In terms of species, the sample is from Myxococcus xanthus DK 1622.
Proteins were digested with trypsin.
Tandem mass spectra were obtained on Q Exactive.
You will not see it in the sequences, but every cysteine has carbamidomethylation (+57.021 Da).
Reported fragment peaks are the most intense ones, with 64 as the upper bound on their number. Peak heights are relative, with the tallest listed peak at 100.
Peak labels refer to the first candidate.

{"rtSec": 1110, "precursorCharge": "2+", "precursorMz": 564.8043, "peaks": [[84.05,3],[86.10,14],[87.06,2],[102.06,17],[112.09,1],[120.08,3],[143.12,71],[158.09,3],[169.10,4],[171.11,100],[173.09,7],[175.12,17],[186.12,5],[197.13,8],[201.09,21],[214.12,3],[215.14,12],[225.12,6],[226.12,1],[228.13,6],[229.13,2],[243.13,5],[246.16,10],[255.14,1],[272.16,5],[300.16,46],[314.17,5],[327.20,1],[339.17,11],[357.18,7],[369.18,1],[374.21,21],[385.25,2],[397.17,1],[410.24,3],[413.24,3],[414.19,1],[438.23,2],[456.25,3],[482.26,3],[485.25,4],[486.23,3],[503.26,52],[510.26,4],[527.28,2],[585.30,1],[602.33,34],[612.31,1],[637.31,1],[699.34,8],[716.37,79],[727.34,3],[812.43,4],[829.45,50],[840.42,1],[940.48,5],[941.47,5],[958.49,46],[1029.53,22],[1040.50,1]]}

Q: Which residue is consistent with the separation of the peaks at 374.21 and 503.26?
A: The match is glutamate (E): gap 129.05, residue mass 129.04.

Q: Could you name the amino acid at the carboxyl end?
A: Arginine, R.

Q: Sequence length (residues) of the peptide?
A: Length: 10 residues.

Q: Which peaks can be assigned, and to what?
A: 84.05 imm(E-H2O), 86.10 imm(L/I), 87.06 imm(N), 102.06 imm(E), 112.09 imm(R-NH3), 143.12 a_2, 158.09 y_1-NH3, 171.11 b_2, 173.09 int(AE-CO), 175.12 y_1, 186.12 int(NV-CO), 201.09 int(AE), 214.12 int(NV), 215.14 int(EL-CO), 225.12 int(EL-H2O), 228.13 int(LN), 229.13 y_2-NH3, 243.13 int(EL), 246.16 y_2, 272.16 a_3, 300.16 b_3, 314.17 int(AEL), 327.20 int(LNV), 374.21 y_3, 385.25 a_4, 413.24 b_4, 456.25 int(ELNV), 485.25 y_4-H2O, 486.23 y_4-NH3, 503.26 y_4, 510.26 b_5-NH3, 527.28 b_5, 585.30 y_5-NH3, 602.33 y_5, 699.34 y_6-NH3, 716.37 y_6, 812.43 y_7-NH3, 829.45 y_7, 940.48 y_8-H2O, 941.47 y_8-NH3, 958.49 y_8, 1029.53 y_9

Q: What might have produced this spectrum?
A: VAELNVEQAR (99%)

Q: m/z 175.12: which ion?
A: m/z 175.12 = y_1; the last residue (R), charge 1+.

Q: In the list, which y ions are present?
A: y1, y2, y3, y4, y5, y6, y7, y8 and y9.